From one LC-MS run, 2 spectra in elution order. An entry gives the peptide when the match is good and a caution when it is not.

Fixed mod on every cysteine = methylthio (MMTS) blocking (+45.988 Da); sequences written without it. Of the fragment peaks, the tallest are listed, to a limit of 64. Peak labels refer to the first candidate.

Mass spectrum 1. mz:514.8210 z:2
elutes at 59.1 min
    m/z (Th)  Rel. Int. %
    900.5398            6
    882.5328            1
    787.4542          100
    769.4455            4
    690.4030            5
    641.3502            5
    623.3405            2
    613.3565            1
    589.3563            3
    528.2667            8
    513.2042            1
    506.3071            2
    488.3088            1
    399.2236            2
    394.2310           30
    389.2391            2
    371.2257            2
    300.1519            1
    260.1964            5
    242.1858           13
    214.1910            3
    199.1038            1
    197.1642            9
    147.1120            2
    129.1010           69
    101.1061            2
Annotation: 147.1120 -> y1 +K, 260.1964 -> y2 +L, 389.2391 -> y3 +E, 787.4542 -> y7, 394.2310 -> y7^2, 242.1858 -> b2 +LK, 769.4455 -> b7, 882.5328 -> b8 +L, 129.1010 -> y1-H2O, 371.2257 -> y3-H2O, 214.1910 -> a2, 506.3071 -> p-NH3^2, 399.2236 -> int(IVGE), 101.1061 -> Imm-K
First choice: LKIVGEELK (prob. 0.75)

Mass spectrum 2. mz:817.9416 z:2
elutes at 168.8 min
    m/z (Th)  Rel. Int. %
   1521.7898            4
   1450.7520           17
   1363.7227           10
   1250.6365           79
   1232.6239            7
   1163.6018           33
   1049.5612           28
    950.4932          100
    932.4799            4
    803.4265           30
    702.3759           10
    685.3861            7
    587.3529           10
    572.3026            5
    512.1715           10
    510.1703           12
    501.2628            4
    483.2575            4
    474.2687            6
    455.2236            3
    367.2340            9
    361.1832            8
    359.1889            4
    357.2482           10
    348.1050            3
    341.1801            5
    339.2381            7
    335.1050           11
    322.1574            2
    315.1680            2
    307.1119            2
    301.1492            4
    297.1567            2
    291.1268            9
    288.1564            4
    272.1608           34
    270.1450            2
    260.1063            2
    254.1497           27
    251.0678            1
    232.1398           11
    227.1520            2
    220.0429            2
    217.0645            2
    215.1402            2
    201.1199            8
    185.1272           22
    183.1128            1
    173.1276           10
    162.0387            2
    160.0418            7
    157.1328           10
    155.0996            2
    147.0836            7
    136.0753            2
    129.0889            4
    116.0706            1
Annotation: none made
First choice: unknown

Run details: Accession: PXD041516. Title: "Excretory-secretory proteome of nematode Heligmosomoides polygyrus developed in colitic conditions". This sample is of Heligmosomoides polygyrus bakeri origin. L4 larvae collected 6 days post infection, cultured in vitro by sex; excretory-secretory proteins trypsin digested; LC-MS/MS on LTQ Orbitrap Elite (HCD); Mascot search against NCBInr Nematoda. Enzyme: trypsin. Tandem mass spectra were obtained on LTQ Orbitrap Elite.